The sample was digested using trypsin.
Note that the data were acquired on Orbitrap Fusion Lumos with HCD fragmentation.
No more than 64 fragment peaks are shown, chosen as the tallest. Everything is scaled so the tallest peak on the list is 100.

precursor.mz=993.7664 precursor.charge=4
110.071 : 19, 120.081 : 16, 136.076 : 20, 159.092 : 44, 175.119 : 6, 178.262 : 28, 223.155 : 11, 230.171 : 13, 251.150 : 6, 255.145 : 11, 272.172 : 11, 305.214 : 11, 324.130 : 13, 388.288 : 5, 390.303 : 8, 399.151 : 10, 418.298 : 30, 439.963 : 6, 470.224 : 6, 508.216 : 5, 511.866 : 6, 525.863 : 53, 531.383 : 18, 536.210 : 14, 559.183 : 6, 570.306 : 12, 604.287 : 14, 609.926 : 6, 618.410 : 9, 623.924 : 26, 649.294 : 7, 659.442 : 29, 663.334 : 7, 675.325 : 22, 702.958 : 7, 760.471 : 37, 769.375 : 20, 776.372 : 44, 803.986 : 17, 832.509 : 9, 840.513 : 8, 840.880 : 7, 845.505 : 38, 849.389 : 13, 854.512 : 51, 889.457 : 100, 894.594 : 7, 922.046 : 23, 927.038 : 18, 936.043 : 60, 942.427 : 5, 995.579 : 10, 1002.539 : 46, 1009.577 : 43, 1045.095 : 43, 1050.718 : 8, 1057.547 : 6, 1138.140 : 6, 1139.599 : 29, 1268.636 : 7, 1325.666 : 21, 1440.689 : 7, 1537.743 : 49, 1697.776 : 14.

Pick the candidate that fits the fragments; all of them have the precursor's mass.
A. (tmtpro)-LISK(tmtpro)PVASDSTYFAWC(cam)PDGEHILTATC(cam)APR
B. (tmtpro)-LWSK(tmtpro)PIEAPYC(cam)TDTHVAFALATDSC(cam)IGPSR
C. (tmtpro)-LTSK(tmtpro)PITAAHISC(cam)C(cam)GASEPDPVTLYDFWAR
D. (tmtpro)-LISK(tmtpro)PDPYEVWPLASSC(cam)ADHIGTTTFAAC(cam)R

Answer: A
How many b and y ions match? 33 for A, 3 for B, 2 for C and 8 for D.

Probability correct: 99%
Fragment annotation: y1 +R = 175.119, y2 +P = 272.172, y5 +TC(cam)A = 604.287, y6 +A = 675.325, y7 +T = 776.372, y8 +L = 889.457, y9 +I = 1002.539, y10 +H = 1139.599, y10++ = 570.306, y11 +E = 1268.636, y12 +G = 1325.666, y12++ = 663.334, y13 +D = 1440.689, y14 +P = 1537.743, y14++ = 769.375, y15 +C(cam) = 1697.776, y15++ = 849.389, y16++ +W = 942.427, b1 +(tmtpro)-L = 418.298, b2 +I = 531.383, b3 +S = 618.410, b4 +K(tmtpro) = 1050.718, b4++ = 525.863, b6++ +PV = 623.924, b7++ +A = 659.442, b8++ +S = 702.958, b9++ +D = 760.471, b10++ +S = 803.986, b11++ +T = 854.512, b12++ +Y = 936.043, b13++ +F = 1009.577, b14++ +A = 1045.095, b15++ +W = 1138.140, y2-NH3 = 255.145, y15-NH3++ = 840.880, b11-H2O++ = 845.505, b12-H2O++ = 927.038, a1 = 390.303, int HI-CO = 223.155, int HI = 251.150, int GEH = 324.130, int PDGE = 399.151, int PVASD = 470.224, int PDGEH = 536.210, int PDGEHI = 649.294, immonium H = 110.071, immonium F = 120.081, immonium Y = 136.076, immonium W = 159.092, tag ion = 305.214